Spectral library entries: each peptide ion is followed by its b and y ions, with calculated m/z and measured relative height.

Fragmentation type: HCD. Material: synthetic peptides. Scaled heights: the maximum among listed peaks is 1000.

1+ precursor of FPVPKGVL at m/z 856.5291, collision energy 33
    513.340: 1000 (y5)
    245.128: 150 (b2)
    725.434: 120 (b7)
    416.287: 90 (y4)
    626.366: 70 (b6)
    344.197: 50 (b3)
    612.408: 50 (y6)
    569.345: 40 (b5)
    441.250: 30 (b4)
    709.461: 30 (y7)

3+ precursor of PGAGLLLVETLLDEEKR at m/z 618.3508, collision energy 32
    789.410: 1000 (y6)
    676.326: 850 (y5)
    622.392: 730 (b7)
    509.308: 600 (b6)
    1132.584: 510 (y9)
    1003.542: 480 (y8)
    561.299: 400 (y4)
    850.503: 350 (b9)
    902.494: 350 (y7)
    878.496: 310 (y16++)
    396.224: 300 (b5)
    1231.653: 270 (y10)
    721.461: 260 (b8)
    303.214: 250 (y2)
    155.081: 230 (b2)
    672.872: 200 (y11++)
    175.119: 190 (y1)
    729.414: 190 (y12++)
    226.119: 180 (b3)
    395.209: 180 (y6++)
    616.330: 170 (y10++)
    951.551: 170 (b10)
    502.275: 160 (y8++)
    283.140: 150 (b4)
    451.751: 120 (y7++)
    566.796: 120 (y9++)
    814.467: 120 (y14++)
    849.985: 120 (y15++)
    1344.737: 110 (y11)
    432.257: 90 (y3)
    338.667: 60 (y5++)
    281.153: 30 (y4++)
    785.956: 30 (y13++)
    1457.821: 30 (y12)
    1064.635: 10 (b11)

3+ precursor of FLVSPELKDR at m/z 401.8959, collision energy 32
    379.214: 1000 (y6++)
    757.420: 430 (y6)
    422.730: 400 (y7++)
    531.325: 360 (y4)
    660.367: 280 (y5)
    844.452: 190 (y7)
    175.119: 180 (y1)
    418.241: 160 (y3)
    261.160: 90 (b2)
    290.146: 60 (y2)
    472.264: 40 (y8++)
    330.687: 30 (y5++)
    266.166: 20 (y4++)
    943.521: 10 (y8)

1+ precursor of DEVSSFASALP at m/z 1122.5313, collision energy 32
    344.145: 1000 (b3)
    245.077: 970 (b2)
    431.177: 430 (b4)
    736.315: 430 (b7)
    665.278: 260 (b6)
    823.347: 200 (b8)
    518.209: 170 (b5)
    894.384: 110 (b9)
    116.071: 40 (y1)
    229.155: 40 (y2)

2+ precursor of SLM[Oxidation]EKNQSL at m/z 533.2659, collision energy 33
    865.408: 1000 (y7)
    201.123: 850 (b2)
    219.134: 640 (y2)
    718.373: 490 (y6)
    132.102: 460 (y1)
    847.398: 370 (b7)
    589.330: 340 (y5)
    719.339: 250 (b6)
    348.159: 150 (b3)
    424.203: 150 (b7++)
    433.208: 100 (y7++)
    477.201: 100 (b4)
    467.719: 90 (b8++)
    461.235: 80 (y4)
    360.173: 60 (b6++)
    605.296: 60 (b5)
    934.430: 60 (b8)

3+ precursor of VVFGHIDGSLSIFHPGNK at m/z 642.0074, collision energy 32
    415.230: 1000 (y4)
    863.439: 460 (y16++)
    699.357: 430 (y6)
    899.473: 350 (y8)
    199.144: 270 (b2)
    912.457: 250 (b9)
    552.289: 220 (y5)
    812.441: 170 (y7)
    789.905: 150 (y15++)
    761.394: 140 (y14++)
    450.240: 130 (y8++)
    1271.638: 130 (y12)
    540.293: 110 (b5)
    1112.573: 110 (b11)
    350.182: 100 (y6++)
    912.973: 90 (y17++)
    318.177: 80 (y3)
    636.323: 80 (y12++)
    653.377: 80 (b6)
    1025.542: 80 (b10)
    147.113: 60 (y1)
    276.648: 60 (y5++)
    406.724: 60 (y7++)
    768.404: 60 (b7)
    825.425: 60 (b8)
    1156.611: 60 (y11)
    1384.722: 60 (y13)
    261.156: 50 (y2)
    692.865: 50 (y13++)
    755.396: 50 (b14++)
    1012.557: 50 (y9)
    1372.726: 50 (b13)
    832.433: 40 (b16++)
    506.782: 30 (y9++)
    556.790: 30 (b11++)
    1225.658: 30 (b12)
    456.732: 20 (b9++)
    889.455: 20 (b17++)
    513.274: 10 (b10++)
    578.809: 10 (y11++)

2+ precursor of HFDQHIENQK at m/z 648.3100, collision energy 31
    285.135: 1000 (b2)
    1011.485: 710 (y8)
    1158.554: 640 (y9)
    575.257: 460 (b9++)
    400.162: 440 (b3)
    389.214: 380 (y3)
    778.363: 380 (b6)
    511.228: 370 (b8++)
    518.257: 370 (y4)
    768.400: 360 (y6)
    665.279: 350 (b5)
    907.406: 340 (b7)
    631.341: 310 (y5)
    896.458: 310 (y7)
    333.143: 290 (b5++)
    454.206: 280 (b7++)
    528.220: 260 (b4)
    579.781: 260 (y9++)
    147.113: 250 (y1)

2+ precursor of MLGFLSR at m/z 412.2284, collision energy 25
    579.325: 1000 (y5)
    692.409: 270 (y6)
    245.132: 140 (b2)
    375.235: 60 (y3)
    522.303: 60 (y4)
    302.153: 30 (b3)
    262.151: 20 (y2)
    346.708: 10 (y6++)

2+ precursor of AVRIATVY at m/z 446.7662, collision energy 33
    182.081: 1000 (y1)
    612.383: 940 (b6)
    711.451: 480 (b7)
    511.335: 160 (b5)
    327.214: 130 (b3)
    281.150: 70 (y2)
    440.298: 50 (b4)
    722.420: 40 (y6)
    171.113: 30 (b2)
    306.695: 20 (b6++)
    256.171: 10 (b5++)

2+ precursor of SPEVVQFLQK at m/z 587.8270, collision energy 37
    314.135: 1000 (b3)
    185.092: 690 (b2)
    762.451: 590 (y6)
    535.324: 470 (y4)
    861.519: 380 (y7)
    388.255: 350 (y3)
    275.171: 310 (y2)
    990.562: 290 (y8)
    663.382: 270 (y5)
    413.203: 250 (b4)
    147.113: 200 (y1)
    544.311: 120 (y9++)
    512.271: 70 (b5)
    640.330: 50 (b6)
    787.398: 40 (b7)
    1087.615: 10 (y9)

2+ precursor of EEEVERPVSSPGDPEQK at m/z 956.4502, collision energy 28
    501.267: 1000 (y4)
    1411.634: 562 (b13)
    275.171: 125 (y2)
    770.368: 125 (y7)
    1142.532: 62 (b10)

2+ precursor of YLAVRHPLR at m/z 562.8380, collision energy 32
    175.119: 1000 (y1)
    950.557: 400 (b8)
    522.315: 250 (y4)
    277.155: 240 (b2)
    348.192: 180 (b3)
    603.361: 180 (b5)
    740.420: 180 (b6)
    385.256: 170 (y3)
    424.764: 70 (y7++)
    389.246: 50 (y6++)
    848.521: 50 (y7)
    288.203: 30 (y2)
    475.782: 30 (b8++)
    481.306: 30 (y8++)

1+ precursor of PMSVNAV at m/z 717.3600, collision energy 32
    316.133: 1000 (b3)
    229.101: 530 (b2)
    600.281: 240 (b6)
    415.201: 210 (b4)
    529.244: 190 (b5)
    303.166: 130 (y3)
    489.267: 40 (y5)
    189.123: 30 (y2)
    402.235: 30 (y4)
    620.307: 20 (y6)